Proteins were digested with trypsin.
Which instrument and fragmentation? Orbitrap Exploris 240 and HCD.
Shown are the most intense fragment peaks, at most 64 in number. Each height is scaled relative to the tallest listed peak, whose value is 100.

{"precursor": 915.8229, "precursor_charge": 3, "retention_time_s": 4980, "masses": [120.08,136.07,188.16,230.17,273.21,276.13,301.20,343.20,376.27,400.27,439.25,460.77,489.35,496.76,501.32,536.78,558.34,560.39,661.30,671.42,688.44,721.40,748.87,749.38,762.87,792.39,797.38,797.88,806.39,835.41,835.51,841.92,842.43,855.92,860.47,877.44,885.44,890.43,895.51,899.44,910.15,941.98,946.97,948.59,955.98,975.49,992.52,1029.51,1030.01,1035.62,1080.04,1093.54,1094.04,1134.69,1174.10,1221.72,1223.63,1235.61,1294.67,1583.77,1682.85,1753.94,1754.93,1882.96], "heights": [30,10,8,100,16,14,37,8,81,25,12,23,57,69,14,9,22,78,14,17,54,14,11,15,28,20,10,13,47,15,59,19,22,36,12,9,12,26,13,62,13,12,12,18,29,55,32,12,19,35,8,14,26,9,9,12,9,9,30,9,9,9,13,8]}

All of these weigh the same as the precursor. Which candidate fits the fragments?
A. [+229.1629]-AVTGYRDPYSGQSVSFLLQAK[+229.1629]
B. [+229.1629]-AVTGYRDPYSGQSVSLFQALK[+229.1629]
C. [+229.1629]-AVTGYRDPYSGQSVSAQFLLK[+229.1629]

Chosen: B ([+229.1629]-AVTGYRDPYSGQSVSLFQALK[+229.1629]).

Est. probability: 0.99
Annotated peaks: y1 376.27 | y2 489.35 | y3 560.39 | y4 688.44 | y5 835.51 | y6 948.59 | y7 1035.62 | y8 1134.69 | y9 1221.72 | y14 1753.94 | b1 301.20 | b2 400.27 | b3 501.32 | b4 558.34 | b5 721.40 | b6++ 439.25 | b7 992.52 | b7++ 496.76 | b12++ 762.87 | b13++ 806.39 | b14++ 855.92 | b15++ 899.44 | b16++ 955.98 | b17++ 1029.51 | b18++ 1093.54 | y4-NH3 671.42 | b6-NH3 860.47 | b7-NH3 975.49 | b8-NH3++ 536.78 | b9-NH3 1235.61 | b13-H2O++ 797.38 | b13-NH3++ 797.88 | b15-H2O++ 890.43 | b16-H2O++ 946.97 | a1 273.21 | prec-NH3+++ 910.15 | int(FQ) 276.13 | immonium F 120.08 | immonium Y 136.07 | cleaved tag 230.17 | b17++ isotope 1030.01 | b18++ isotope 1094.04 | y14 isotope 1754.93